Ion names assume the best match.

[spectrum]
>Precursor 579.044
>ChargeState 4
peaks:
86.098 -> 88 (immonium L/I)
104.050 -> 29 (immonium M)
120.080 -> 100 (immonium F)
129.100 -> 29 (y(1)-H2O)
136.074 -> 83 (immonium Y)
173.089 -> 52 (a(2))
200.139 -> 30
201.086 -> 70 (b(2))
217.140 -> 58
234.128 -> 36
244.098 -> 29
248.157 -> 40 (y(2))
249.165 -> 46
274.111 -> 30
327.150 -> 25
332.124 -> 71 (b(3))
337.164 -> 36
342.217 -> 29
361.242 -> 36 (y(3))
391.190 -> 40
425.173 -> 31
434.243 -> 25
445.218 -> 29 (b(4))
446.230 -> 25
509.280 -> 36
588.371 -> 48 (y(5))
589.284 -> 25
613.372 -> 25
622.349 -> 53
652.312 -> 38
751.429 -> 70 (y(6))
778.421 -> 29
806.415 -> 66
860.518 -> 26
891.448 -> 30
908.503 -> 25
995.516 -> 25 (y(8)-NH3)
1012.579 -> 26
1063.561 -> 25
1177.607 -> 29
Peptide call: AEMIIEQNTDGVNFYNILTK (90%)
PTMs: none; Theoretical neutral mass: 2312.1358 Da; Matched intensity: 47%; Cleavages seen: 7 of 19; Neutral mass: 2312.147 Da

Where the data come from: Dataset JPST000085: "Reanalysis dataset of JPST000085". The specimen is from Homo sapiens. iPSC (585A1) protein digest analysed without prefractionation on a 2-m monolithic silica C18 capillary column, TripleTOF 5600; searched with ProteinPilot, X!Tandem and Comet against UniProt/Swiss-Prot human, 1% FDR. Sample conditions: strain: 585A1 induced pluripotent stem cell line; material: cells. Enzymatic digestion was performed using trypsin. Data were collected on TripleTOF 5600.